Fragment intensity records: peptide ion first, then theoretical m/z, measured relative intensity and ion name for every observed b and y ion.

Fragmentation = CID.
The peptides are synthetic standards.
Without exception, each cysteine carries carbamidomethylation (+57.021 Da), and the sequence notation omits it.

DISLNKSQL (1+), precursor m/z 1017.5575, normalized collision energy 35
peak 886.463 I=100.0 <b8>
peak 758.404 I=90.0 <b7>
peak 902.531 I=74.0 <y8>
peak 789.446 I=63.0 <y7>
peak 589.330 I=35.0 <y5>
peak 475.287 I=23.0 <y4>
peak 543.277 I=21.0 <b5>
peak 702.414 I=20.0 <y6>
peak 671.372 I=19.0 <b6>
peak 316.150 I=4.0 <b3>
peak 429.234 I=4.0 <b4>
peak 347.193 I=1.0 <y3>

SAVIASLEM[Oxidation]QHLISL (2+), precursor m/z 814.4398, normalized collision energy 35
peak 705.376 I=100.0 <b13^2>
peak 648.834 I=62.0 <b12^2>
peak 748.893 I=40.0 <b14^2>
peak 592.292 I=22.0 <b11^2>
peak 1409.746 I=11.0 <b13>
peak 986.498 I=10.0 <y8>
peak 1296.662 I=9.0 <b12>
peak 1183.578 I=7.0 <b11>
peak 1186.614 I=7.0 <y10>
peak 857.455 I=6.0 <y7>
peak 442.266 I=5.0 <b5>
peak 771.425 I=5.0 <b8>
peak 642.382 I=4.0 <b7>
peak 1257.651 I=4.0 <y11>
peak 735.405 I=3.0 <y13^2>
peak 918.460 I=3.0 <b9>
peak 1046.519 I=3.0 <b10>
peak 258.145 I=2.0 <b3>
peak 371.229 I=2.0 <b4>
peak 529.298 I=2.0 <b6>
peak 582.361 I=2.0 <y5>
peak 685.871 I=2.0 <y12^2>
peak 710.420 I=2.0 <y6>
peak 1099.582 I=2.0 <y9>
peak 445.302 I=1.0 <y4>
peak 770.924 I=1.0 <y14^2>

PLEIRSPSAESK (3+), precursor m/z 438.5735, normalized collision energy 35
peak 552.288 I=100.0 <y10^2>
peak 609.372 I=90.0 <b5>
peak 540.788 I=41.0 <b10^2>
peak 234.145 I=38.0 <y2>
peak 487.767 I=28.0 <y9^2>
peak 211.144 I=14.0 <b2>
peak 340.187 I=9.0 <b3>
peak 476.267 I=6.0 <b9^2>
peak 584.304 I=6.0 <b11^2>
peak 305.190 I=3.0 <b5^2>
peak 431.225 I=3.0 <y8^2>
peak 618.309 I=3.0 <y6>
peak 147.113 I=2.0 <y1>
peak 217.616 I=2.0 <y4^2>
peak 348.706 I=2.0 <b6^2>
peak 453.271 I=2.0 <b4>
peak 705.341 I=2.0 <y7>
peak 951.526 I=2.0 <b9>
peak 521.257 I=1.0 <y5>
peak 696.404 I=1.0 <b6>

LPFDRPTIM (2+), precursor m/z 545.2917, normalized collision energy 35
peak 488.750 I=100.0 <y8^2>
peak 879.439 I=22.0 <y7>
peak 470.766 I=17.0 <b8^2>
peak 414.224 I=9.0 <b7^2>
peak 732.371 I=8.0 <y6>
peak 827.441 I=7.0 <b7>
peak 940.525 I=7.0 <b8>
peak 461.243 I=6.0 <y4>
peak 617.344 I=5.0 <y5>
peak 976.492 I=5.0 <y8>
peak 211.144 I=4.0 <b2>
peak 629.341 I=4.0 <b5>
peak 440.223 I=3.0 <y7^2>
peak 473.239 I=3.0 <b4>
peak 263.142 I=2.0 <y2>
peak 358.213 I=2.0 <b3>

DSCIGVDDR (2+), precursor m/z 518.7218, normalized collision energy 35
peak 561.263 I=100.0 <y5>
peak 476.181 I=33.0 <b4>
peak 417.692 I=32.0 <y7^2>
peak 405.173 I=30.0 <y3>
peak 674.347 I=26.0 <y6>
peak 363.097 I=22.0 <b3>
peak 632.271 I=15.0 <b6>
peak 504.241 I=13.0 <y4>
peak 290.146 I=6.0 <y2>
peak 533.202 I=5.0 <b5>
peak 834.377 I=5.0 <y7>
peak 747.298 I=4.0 <b7>
peak 175.119 I=3.0 <y1>
peak 203.066 I=2.0 <b2>
peak 461.208 I=2.0 <y8^2>

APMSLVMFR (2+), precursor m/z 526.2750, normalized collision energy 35
peak 490.756 I=100.0 <y8^2>
peak 552.296 I=62.0 <y4>
peak 752.412 I=52.0 <y6>
peak 883.453 I=41.0 <y7>
peak 453.228 I=32.0 <y3>
peak 665.380 I=24.0 <y5>
peak 500.254 I=22.0 <b5>
peak 442.230 I=16.0 <y7^2>
peak 599.322 I=15.0 <b6>
peak 322.187 I=12.0 <y2>
peak 387.170 I=7.0 <b4>
peak 730.363 I=6.0 <b7>
peak 169.097 I=5.0 <b2>
peak 300.138 I=5.0 <b3>
peak 877.431 I=3.0 <b8>
peak 175.119 I=2.0 <y1>
peak 333.194 I=1.0 <y5^2>
peak 980.506 I=1.0 <y8>

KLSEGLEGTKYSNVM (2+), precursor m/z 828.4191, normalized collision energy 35
peak 753.894 I=100.0 <b14^2>
peak 757.409 I=31.0 <b7>
peak 764.372 I=25.0 <y14^2>
peak 628.366 I=19.0 <b6>
peak 899.429 I=19.0 <y8>
peak 704.359 I=18.0 <b13^2>
peak 915.478 I=17.0 <b9>
peak 1043.573 I=16.0 <b10>
peak 741.360 I=15.0 <y6>
peak 1198.577 I=14.0 <y11>
peak 1028.472 I=13.0 <y9>
peak 1414.652 I=12.0 <y13>
peak 1206.636 I=10.0 <b11>
peak 814.430 I=8.0 <b8>
peak 1293.668 I=7.0 <b12>
peak 458.261 I=6.0 <b4>
peak 647.338 I=6.0 <b12^2>
peak 1527.736 I=5.0 <y14>
peak 1327.620 I=4.0 <y12>
peak 242.186 I=3.0 <b2>
peak 514.740 I=3.0 <y9^2>
peak 515.282 I=3.0 <b5>
peak 603.822 I=3.0 <b11^2>
peak 613.265 I=3.0 <y5>
peak 842.408 I=3.0 <y7>
peak 1141.556 I=3.0 <y10>
peak 329.218 I=2.0 <b3>
peak 450.202 I=2.0 <y4>
peak 522.290 I=2.0 <b10^2>
peak 571.282 I=2.0 <y10^2>
peak 599.792 I=2.0 <y11^2>
peak 664.314 I=2.0 <y12^2>
peak 1407.711 I=2.0 <b13>
peak 707.830 I=1.0 <y13^2>

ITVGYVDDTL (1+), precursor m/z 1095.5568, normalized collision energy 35
peak 964.462 I=100.0 <b9>
peak 863.415 I=77.1 <b8>
peak 881.425 I=72.9 <y8>
peak 782.357 I=42.7 <y7>
peak 633.361 I=40.6 <b6>
peak 748.388 I=36.5 <b7>
peak 534.292 I=29.2 <b5>
peak 982.473 I=25.0 <y9>
peak 562.272 I=16.7 <y5>
peak 725.335 I=7.3 <y6>
peak 463.203 I=5.2 <y4>
peak 371.229 I=4.2 <b4>
peak 348.177 I=2.1 <y3>

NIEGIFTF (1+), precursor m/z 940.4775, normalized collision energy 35
peak 775.398 I=100.0 <b7>
peak 527.286 I=60.0 <y4>
peak 674.351 I=53.0 <b6>
peak 713.350 I=45.0 <y6>
peak 414.202 I=25.0 <y3>
peak 584.308 I=6.0 <y5>
peak 357.177 I=4.0 <b3>
peak 826.435 I=3.0 <y7>
peak 267.134 I=2.0 <y2>

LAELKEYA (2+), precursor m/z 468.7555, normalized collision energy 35
peak 752.383 I=100.0 <y6>
peak 185.128 I=41.0 <b2>
peak 623.340 I=28.0 <y5>
peak 424.232 I=26.0 <b7^2>
peak 847.456 I=19.0 <b7>
peak 510.256 I=18.0 <y4>
peak 823.420 I=14.0 <y7>
peak 314.171 I=12.0 <b3>
peak 427.255 I=11.0 <b4>
peak 684.393 I=8.0 <b6>
peak 376.695 I=7.0 <y6^2>
peak 253.118 I=5.0 <y2>
peak 382.161 I=2.0 <y3>
peak 412.213 I=2.0 <y7^2>
peak 555.350 I=2.0 <b5>